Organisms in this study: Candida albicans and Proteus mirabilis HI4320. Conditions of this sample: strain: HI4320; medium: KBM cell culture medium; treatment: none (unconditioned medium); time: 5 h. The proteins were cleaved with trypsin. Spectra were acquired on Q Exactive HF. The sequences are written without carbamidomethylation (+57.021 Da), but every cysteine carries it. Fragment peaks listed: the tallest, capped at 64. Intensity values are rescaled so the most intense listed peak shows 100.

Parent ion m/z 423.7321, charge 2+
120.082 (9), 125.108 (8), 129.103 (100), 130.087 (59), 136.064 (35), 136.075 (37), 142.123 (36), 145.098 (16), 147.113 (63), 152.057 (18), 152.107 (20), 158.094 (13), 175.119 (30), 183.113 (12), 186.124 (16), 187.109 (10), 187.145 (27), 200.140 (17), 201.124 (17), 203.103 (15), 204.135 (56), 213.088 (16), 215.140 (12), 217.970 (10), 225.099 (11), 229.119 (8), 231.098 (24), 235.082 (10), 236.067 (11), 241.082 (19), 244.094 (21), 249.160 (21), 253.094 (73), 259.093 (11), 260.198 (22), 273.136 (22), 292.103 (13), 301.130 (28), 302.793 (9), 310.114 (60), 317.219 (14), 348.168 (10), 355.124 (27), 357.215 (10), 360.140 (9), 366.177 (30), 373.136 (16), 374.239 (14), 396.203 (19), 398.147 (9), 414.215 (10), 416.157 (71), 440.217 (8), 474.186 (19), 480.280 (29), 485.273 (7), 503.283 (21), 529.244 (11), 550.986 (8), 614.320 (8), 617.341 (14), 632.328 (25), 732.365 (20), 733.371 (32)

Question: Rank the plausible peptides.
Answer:
1. LTEENIK (0.98)

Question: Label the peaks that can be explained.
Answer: y1-H2O 129.10, y1 147.11, y1-NH3 130.09, y6 733.37, internal EEN-H2O 355.12, a2 187.15, y5 632.33, y2 260.20, y4 503.28, internal TEEN 474.19, internal EEN 373.14, y3 374.24, b2 215.14, y3-NH3 357.22, internal TEE 360.14, y5-H2O 614.32, y4-H2O 485.27

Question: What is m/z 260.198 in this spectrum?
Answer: The peak at m/z 260.198 is the ion y2, which here means the last 2 residues (IK), charge 1+.

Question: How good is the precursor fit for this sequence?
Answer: The calculated value is m/z 423.7320, and the resulting error is +0.2 ppm.

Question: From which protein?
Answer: Signal recognition particle protein (ffh, B4EUW3, Proteus mirabilis), residues 22 to 28 (shared; other genes: 1).